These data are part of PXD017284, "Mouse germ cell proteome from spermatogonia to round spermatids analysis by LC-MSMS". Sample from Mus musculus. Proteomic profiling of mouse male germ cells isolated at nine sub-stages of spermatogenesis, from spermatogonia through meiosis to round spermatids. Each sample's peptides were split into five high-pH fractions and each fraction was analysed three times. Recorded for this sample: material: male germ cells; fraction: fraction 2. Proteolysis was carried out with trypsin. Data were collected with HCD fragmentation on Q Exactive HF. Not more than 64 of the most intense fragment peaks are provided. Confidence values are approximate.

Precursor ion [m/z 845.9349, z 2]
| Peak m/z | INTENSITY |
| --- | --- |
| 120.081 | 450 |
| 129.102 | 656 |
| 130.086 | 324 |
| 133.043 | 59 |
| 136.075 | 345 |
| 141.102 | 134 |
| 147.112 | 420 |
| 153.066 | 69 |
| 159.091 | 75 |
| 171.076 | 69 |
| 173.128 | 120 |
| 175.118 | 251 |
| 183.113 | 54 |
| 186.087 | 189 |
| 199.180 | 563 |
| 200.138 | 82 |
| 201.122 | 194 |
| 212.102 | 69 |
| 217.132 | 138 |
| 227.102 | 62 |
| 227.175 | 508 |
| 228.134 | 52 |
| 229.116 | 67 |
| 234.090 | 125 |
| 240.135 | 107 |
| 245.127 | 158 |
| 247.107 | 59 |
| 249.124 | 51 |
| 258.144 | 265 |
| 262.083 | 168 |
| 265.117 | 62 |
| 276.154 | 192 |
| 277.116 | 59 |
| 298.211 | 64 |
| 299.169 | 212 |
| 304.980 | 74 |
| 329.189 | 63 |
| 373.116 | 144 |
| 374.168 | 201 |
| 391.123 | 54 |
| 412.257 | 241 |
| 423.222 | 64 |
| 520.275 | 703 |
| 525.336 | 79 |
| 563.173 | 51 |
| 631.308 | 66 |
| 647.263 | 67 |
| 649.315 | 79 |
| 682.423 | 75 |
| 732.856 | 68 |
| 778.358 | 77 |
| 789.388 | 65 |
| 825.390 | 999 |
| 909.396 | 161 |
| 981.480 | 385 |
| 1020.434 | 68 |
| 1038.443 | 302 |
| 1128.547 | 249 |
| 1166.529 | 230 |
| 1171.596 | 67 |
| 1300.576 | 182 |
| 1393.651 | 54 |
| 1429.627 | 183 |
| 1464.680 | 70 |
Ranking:
1) LLANLKEMEEPFEK (99%)
Calculated monoisotopic mass: 1689.8648 Da
Bonds covered: 13 of 13
Neutral mass: 1689.855 Da
Peaks accounted for:
immonium F	120.081
y1-H2O+	129.102
y1-NH3+	130.086
y1+	147.112
internal AN	186.087
a2+	199.180
internal NL-CO	200.138
internal PF-CO	217.132
internal EP	227.102
b2+	227.175
internal NL	228.134
internal PF	245.127
internal FE-CO	249.124
y2-H2O+	258.144
y2+	276.154
internal FE	277.116
b3+	298.211
internal LAN	299.169
internal EPF	374.168
b4+	412.257
y3+	423.222
y4+	520.275
b5+	525.336
y5-H2O+	631.308
y5+	649.315
y12++	732.856
y6+	778.358
y13++	789.388
y7+	909.396
y8-H2O+	1020.434
y8+	1038.443
y9+	1166.529
b10+	1171.596
y11+	1393.651
y12+	1464.680
Likely also present: C[Carbamidomethyl]TEGDFGVPFTMSSR [z=2] - y1+ 175.118, b2+ 262.083, b3+ 391.123, b5+ 563.173, y7+ 825.390, y9+ 981.480, y10+ 1128.547, y13+ 1429.627